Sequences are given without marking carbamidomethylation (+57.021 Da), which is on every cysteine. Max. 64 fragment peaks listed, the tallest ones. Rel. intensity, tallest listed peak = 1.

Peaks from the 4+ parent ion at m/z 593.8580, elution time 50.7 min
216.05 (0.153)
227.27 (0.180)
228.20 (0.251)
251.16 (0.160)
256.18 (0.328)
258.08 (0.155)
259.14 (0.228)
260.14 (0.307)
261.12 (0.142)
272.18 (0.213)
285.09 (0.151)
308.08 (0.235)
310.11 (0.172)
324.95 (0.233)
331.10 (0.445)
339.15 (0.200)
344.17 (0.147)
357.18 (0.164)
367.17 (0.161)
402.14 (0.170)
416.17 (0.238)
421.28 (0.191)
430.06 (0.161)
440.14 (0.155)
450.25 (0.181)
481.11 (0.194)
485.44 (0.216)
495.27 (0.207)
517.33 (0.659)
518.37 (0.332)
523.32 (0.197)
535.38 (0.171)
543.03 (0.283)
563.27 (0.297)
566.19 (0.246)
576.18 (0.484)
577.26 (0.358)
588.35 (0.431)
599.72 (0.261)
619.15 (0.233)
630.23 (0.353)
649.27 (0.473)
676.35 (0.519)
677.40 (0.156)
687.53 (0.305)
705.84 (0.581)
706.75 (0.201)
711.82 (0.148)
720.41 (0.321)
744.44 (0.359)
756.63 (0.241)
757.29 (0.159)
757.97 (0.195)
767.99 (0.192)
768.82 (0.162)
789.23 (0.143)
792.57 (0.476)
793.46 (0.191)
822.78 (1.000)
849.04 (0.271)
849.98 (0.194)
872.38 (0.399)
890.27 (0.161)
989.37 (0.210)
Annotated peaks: 260.14: y2+ +IK, 416.17: y4+ +GV, 517.33: y5+ +T, 259.14: y5++, 630.23: y6+ +I, 792.57: y15++, 849.04: y16++ +I, 687.53: y19+++ +HLI, 744.44: y21+++ +GI, 450.25: b5+, 563.27: b6+ +L, 676.35: b7+ +I, 822.78: b16++, 872.38: b17++ +V, 677.40: b7+ iso1
Suggested sequence: AAGIHLIIATQRPSVDVITGVIK, very strong
Modified residues: none | Calculated mass: 2371.3951 Da | Cleavages seen: 11 of 22 | Protein match: DNA translocase SpoIIIE (spoIIIE, P21458) | Residues: 606-628 | Organism: Bacillus subtilis | Residues the ladder does not order: G3-I4, A9-D16, G20-V21, I22-K23

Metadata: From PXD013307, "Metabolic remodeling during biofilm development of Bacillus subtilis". This one is from Bacillus subtilis subsp. subtilis NCIB 3610 = ATCC 6051 = DSM 10. Experimental condition: strain: NCIB 3610; material: pellicle biofilm cells; time: 32 h. The protease here was trypsin. Peptide fragmentation: HCD. Expect fragment mass errors of up to 0.5 m/z.